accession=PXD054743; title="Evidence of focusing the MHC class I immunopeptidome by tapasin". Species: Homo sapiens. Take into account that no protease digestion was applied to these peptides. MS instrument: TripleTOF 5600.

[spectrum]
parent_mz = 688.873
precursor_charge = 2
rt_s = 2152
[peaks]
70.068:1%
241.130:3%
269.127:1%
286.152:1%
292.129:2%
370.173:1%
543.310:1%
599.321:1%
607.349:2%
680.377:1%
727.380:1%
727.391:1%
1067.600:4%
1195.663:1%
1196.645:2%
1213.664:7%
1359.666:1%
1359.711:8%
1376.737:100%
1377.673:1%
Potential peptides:
1. REEIAQLARQY [0.90]
Molecular formula: C59H97N19O19 | Monoisotopic mass: 1375.7208 Da | Explained intensity: 78% | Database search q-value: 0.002 | Protein match: Sigma non-opioid intracellular receptor 1 (SIGMAR1, Q99720) | Taxon: Homo sapiens | Observed mass: 1375.731 Da | Order not fixed by the main ion series: R1-E2, E3-A5, L7-R9
Peak assignments: 269.127 [b2-NH3], 286.152 [b2], 292.129 [y2-H2O], 599.321 [b5], 727.380 [b6], 1067.600 [b9], 1195.663 [b10], 1376.737 [parent]